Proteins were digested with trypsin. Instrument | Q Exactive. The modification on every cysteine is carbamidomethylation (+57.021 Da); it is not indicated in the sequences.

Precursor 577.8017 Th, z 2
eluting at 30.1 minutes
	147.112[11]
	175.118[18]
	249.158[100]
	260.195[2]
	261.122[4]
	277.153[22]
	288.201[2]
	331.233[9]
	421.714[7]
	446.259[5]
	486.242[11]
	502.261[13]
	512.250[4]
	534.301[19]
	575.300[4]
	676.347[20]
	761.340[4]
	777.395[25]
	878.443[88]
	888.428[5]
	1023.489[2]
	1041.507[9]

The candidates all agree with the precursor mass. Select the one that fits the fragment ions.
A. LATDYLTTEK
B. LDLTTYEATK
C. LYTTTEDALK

C (LYTTTEDALK).

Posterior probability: 99%
Peak annotations:
147.112 y1
260.195 y2
331.233 y3
446.259 y4
575.300 y5
676.347 y6
777.395 y7
878.443 y8
1041.507 y9
277.153 b2
1023.489 y9-H2O
512.250 y9-H2O^2
249.158 a2